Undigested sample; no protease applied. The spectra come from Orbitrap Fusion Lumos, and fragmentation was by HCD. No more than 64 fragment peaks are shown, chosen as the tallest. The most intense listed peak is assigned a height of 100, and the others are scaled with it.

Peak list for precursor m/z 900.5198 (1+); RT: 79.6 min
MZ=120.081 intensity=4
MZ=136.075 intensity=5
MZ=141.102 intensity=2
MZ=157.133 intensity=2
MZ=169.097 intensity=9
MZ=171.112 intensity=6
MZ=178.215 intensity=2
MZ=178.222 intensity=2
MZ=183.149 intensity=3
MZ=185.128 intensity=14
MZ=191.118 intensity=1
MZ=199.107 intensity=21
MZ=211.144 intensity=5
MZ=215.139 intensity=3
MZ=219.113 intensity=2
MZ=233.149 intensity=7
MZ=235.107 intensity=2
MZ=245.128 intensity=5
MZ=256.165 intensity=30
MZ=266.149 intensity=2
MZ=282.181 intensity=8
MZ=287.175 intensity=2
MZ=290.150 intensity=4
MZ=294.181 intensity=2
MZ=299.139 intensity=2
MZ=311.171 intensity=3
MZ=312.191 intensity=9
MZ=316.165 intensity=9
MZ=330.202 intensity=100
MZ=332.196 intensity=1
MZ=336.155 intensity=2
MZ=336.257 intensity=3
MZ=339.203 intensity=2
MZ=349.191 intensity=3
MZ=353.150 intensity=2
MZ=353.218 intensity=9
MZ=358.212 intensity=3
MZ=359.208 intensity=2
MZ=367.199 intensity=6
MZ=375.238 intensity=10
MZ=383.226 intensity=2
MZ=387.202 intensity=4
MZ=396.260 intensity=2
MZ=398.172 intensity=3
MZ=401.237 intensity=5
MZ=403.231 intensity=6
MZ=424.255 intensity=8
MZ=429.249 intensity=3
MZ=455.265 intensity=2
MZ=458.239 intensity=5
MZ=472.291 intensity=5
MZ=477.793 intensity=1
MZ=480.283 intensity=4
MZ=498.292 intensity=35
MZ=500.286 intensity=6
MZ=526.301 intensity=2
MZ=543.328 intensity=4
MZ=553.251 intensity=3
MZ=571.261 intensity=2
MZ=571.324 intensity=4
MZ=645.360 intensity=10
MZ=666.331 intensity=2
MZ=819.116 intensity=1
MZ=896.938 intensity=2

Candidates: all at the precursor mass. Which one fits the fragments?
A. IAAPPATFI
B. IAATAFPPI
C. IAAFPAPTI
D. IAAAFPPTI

Option C. Matched ions (b and y): 4 for A, 3 for B, 10 for C and 6 for D.

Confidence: 0.99
Ions assigned:
* 233.149 = y2
* 330.202 = y3
* 401.237 = y4
* 498.292 = y5
* 645.360 = y6
* 185.128 = b2
* 256.165 = b3
* 403.231 = b4
* 500.286 = b5
* 571.324 = b6
* 215.139 = y2-H2O
* 312.191 = y3-H2O
* 383.226 = y4-H2O
* 480.283 = y5-H2O
* 157.133 = a2
* 375.238 = a4
* 472.291 = a5
* 543.328 = a6
* 141.102 = internal-PA-CO
* 169.097 = internal-PA
* 171.112 = internal-PT-CO
* 191.118 = internal-AF-CO
* 199.107 = internal-PT
* 219.113 = internal-AF
* 245.128 = internal-FP
* 266.149 = internal-PAP
* 290.150 = internal-AAF
* 316.165 = internal-AFP
* 367.199 = internal-PAPT
* 387.202 = internal-AAFP
* 120.081 = imm F